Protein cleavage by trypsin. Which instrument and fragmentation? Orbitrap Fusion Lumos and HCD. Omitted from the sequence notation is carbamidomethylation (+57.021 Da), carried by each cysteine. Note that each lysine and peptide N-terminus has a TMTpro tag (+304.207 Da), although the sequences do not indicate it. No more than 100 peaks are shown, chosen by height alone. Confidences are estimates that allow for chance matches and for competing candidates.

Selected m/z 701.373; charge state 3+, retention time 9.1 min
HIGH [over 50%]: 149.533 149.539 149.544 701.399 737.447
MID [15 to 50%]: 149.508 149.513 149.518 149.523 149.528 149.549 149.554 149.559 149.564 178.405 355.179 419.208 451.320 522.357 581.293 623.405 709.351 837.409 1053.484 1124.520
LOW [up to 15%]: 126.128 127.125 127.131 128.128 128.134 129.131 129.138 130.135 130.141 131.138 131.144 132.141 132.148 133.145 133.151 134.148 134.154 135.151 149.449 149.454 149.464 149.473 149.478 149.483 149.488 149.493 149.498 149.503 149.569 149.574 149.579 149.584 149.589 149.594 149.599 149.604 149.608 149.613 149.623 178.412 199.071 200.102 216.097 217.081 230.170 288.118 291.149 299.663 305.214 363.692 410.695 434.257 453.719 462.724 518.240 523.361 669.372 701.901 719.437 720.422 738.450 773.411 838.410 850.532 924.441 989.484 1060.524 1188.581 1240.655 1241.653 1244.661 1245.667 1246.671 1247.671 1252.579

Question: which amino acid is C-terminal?
K (lysine).

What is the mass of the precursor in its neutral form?
That works out to 2101.097 Da: (m/z − 1.00728) × 3.

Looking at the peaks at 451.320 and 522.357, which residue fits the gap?
A difference of 71.037 is observed; it matches alanine (A), residue mass 71.037.

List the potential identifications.
EM(ox)QQSEAQINTAK [confident, 99%]

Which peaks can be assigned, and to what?
126.128 = reporter ion; 127.125 = reporter ion; 127.131 = reporter ion; 128.128 = reporter ion; 128.134 = reporter ion; 129.131 = reporter ion; 129.138 = reporter ion; 130.135 = reporter ion; 130.141 = reporter ion; 131.138 = reporter ion; 131.144 = reporter ion; 132.141 = reporter ion; 132.148 = reporter ion; 133.145 = reporter ion; 133.151 = reporter ion; 134.148 = reporter ion; 134.154 = reporter ion; 135.151 = reporter ion; 288.118 = int. SEA; 305.214 = cleaved tag; 434.257 = b1; 451.320 = y1; 522.357 = y2; 523.361 = y2 iso1; 581.293 = b2; 623.405 = y3; 709.351 = b3; 719.437 = y4-H2O; 720.422 = y4-NH3; 737.447 = y4; 738.450 = y4 iso1; 773.411 = b4-CH4SO; 837.409 = b4; 838.410 = b4 iso1; 850.532 = y5; 924.441 = b5; 989.484 = b6-CH4SO; 1053.484 = b6; 1060.524 = b7-CH4SO; 1124.520 = b7; 1188.581 = b8-CH4SO; 1252.579 = b8

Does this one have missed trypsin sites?
It has none.

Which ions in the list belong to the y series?
y1, y2, y3, y4 and y5.

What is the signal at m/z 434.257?
Ion: b1. m/z: 434.257. Corresponds to the first residue (E), charge 1+.

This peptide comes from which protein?
Probable ATP-dependent RNA helicase DDX27 (DDX27, Q96GQ7), residues 591 to 603.